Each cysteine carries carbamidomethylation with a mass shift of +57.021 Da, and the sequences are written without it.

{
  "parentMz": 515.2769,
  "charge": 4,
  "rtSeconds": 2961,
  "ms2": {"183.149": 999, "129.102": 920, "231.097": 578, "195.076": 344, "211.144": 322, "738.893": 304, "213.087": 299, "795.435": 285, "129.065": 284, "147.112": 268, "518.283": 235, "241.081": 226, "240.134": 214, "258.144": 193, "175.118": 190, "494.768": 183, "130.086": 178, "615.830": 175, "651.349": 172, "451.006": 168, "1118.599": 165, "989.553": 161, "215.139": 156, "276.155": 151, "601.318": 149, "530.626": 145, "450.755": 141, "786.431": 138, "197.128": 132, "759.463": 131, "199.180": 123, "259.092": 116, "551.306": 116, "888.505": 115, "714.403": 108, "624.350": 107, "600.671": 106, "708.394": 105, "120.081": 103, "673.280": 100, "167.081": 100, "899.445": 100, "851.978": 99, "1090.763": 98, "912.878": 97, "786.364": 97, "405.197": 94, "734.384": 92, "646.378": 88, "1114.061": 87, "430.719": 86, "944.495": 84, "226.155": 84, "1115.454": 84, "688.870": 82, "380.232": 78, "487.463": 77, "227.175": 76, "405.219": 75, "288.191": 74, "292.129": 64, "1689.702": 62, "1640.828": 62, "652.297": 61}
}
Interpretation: Q(deam)EPILTEKETELKLEEK (0.99)
Formula: C90H152N20O34
Calculated monoisotopic mass: 2057.0780 Da
Precursor mass error: +0.2 ppm
Cleavages seen: 13 of 16
Protein: Microtubule-associated protein 2 (MAP2, P11137)
Neutral mass: 2057.078 Da
Annotated peaks:
129.102,y1-H2O
231.097,a2
738.893,y12++
795.435,y13++
147.112,y1
518.283,y4
241.081,b2-H2O
258.144,y2-H2O
130.086,y1-NH3
451.006,y15++++ iso1
1118.599,y9
989.553,y8
276.155,y2
530.626,y13+++
450.755,y15++++
786.431,y13-H2O++
759.463,y6
259.092,b2
888.505,y7
600.671,y15+++
851.978,y14++
405.197,y3
646.378,y5
380.232,y6++

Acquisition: The sample was prepared from Homo sapiens. Experimental condition: clinical group: histologically normal; time: adult; material: frontal cortex; extract: basic reversed-phase peptide fractionation; method: basic reversed-phase fractionation, LTQ Orbitrap Elite; fraction: 07. Which fragmentation method? HCD.